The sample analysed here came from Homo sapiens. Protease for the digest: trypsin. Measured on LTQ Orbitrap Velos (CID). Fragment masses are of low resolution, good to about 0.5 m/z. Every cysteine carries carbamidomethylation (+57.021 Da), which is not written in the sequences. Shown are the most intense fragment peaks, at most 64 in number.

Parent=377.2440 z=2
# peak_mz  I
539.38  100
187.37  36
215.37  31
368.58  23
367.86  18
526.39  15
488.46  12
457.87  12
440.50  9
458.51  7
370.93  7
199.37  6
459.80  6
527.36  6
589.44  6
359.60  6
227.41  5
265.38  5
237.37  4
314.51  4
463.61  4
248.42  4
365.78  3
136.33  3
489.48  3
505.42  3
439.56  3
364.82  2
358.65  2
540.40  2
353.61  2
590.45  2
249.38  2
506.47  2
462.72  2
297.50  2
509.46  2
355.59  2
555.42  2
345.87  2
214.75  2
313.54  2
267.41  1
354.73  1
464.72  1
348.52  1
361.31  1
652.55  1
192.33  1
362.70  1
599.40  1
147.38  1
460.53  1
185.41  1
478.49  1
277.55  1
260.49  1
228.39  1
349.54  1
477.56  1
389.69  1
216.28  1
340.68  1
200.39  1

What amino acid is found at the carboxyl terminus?
K (lysine).

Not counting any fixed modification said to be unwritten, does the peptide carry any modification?
Yep: a heavy SILAC label on K7.

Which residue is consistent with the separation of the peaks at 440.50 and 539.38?
It works out to 98.88, which fits valine (V) (residue mass 99.07).

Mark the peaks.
{"353.61": "y3 +VTK[Label:13C(6)]", "440.50": "y4 +S", "539.38": "y5 +V", "215.37": "b2 +TL", "314.51": "b3 +V", "136.33": "y1-17", "237.37": "y2-17", "187.37": "a2", "368.58": "precursor-18^2", "540.40": "y5 13C"}

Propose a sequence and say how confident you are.
- TLVSVTK[Label:13C(6)]: 85%
- anything else: 15%

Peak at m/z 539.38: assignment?
Peak m/z 539.38 -> y5: the last 5 residues (VSVTK), charge 1+.

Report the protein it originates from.
Putative heat shock protein HSP 90-alpha A4 (HSP90AA4P, Q58FG1), residues 248 to 254; number of other genes with the same peptide: 2.

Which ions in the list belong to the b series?
b2 and b3.